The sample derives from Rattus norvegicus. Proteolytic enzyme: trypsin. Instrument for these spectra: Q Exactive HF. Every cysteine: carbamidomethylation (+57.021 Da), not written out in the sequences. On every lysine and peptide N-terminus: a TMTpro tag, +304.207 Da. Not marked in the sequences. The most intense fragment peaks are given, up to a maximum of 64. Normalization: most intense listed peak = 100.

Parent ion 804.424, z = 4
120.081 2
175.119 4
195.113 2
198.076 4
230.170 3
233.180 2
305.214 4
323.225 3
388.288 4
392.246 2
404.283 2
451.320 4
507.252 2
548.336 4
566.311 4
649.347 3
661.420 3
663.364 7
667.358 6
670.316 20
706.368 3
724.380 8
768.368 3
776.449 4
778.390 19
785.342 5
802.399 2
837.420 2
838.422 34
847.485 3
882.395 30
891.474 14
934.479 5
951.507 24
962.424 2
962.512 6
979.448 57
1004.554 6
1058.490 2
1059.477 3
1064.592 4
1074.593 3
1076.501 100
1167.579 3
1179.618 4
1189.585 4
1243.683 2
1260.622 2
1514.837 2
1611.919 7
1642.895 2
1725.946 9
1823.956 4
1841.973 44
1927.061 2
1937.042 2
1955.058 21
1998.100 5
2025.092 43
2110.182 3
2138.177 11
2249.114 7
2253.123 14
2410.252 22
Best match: SSSTGNLLDKDDLALPPPDYGTSSR
Confidence in the match: 99%
Matched intensity: 72% | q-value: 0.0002 | Protein's organism: Rattus norvegicus | Residues the ladder does not order: G21-S24
What each peak is: 175.119 = y1, 195.113 = int PP, 305.214 = intact tag, 392.246 = b1, 507.252 = y5, 548.336 = int DK, 566.311 = b3, 649.347 = b4-H2O, 661.420 = int LDK, 663.364 = int DKD, 667.358 = b4, 670.316 = y6, 706.368 = b5-H2O, 724.380 = b5, 776.449 = int LDKD, 778.390 = int DKDD, 785.342 = y7, 838.422 = b6, 882.395 = y8, 934.479 = b7-NH3, 951.507 = b7, 962.424 = y9-NH3, 979.448 = y9, 1004.554 = b14-H2O 2+, 1058.490 = y10-H2O, 1059.477 = y10-NH3, 1064.592 = b8, 1076.501 = y10, 1179.618 = b9, 1189.585 = y11, 1260.622 = y12, 1611.919 = b10, 1823.956 = b12-H2O, 1841.973 = b12, 1927.061 = a13, 1937.042 = b13-H2O, 1955.058 = b13